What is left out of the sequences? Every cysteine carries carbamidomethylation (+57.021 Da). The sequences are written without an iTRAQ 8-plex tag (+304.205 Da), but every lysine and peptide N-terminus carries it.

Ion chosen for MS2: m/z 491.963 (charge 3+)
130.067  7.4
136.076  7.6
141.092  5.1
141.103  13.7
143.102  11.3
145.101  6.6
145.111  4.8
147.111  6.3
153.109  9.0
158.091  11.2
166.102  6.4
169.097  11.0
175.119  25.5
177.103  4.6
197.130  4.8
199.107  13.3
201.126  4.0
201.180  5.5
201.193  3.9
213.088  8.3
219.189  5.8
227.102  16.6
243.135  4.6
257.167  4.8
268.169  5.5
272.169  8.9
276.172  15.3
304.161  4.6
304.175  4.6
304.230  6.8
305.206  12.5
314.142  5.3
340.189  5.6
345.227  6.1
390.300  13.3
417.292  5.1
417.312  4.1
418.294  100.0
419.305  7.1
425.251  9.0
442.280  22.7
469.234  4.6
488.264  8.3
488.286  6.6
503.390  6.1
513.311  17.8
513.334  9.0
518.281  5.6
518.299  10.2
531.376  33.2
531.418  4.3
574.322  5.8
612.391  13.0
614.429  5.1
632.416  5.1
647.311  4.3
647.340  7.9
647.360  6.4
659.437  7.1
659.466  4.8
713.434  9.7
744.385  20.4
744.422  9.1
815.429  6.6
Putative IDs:
  LLTETVAPAVR [90%]
Mods: only the fixed ones | Calculated mass: 1472.8869 Da | Intensity explained: 46% | Bonds covered: 8 of 10 | Protein: Extended synaptotagmin 1 (ESYT1, A0ABI7ZPZ3) | Species: Felis catus | Order not fixed by the main ion series: T3-E4, A9-V10
Ion assignments: 141.103 = int. AP-CO, 158.091 = y1-NH3+, 169.097 = int. AP, 175.119 = y1+, 201.126 = int. TV, 345.227 = y3+, 390.300 = a1+, 418.294 = b1+, 425.251 = y4-NH3+, 442.280 = y4+, 503.390 = a2+, 513.311 = y5+, 531.376 = b2+, 612.391 = y6+, 614.429 = b3-H2O+, 713.434 = y7+

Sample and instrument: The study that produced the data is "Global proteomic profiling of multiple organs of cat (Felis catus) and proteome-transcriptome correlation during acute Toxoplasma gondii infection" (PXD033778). In terms of species, the sample is from Felis catus. Proteins were cut into peptides with trypsin. The instrument used was TripleTOF 5600.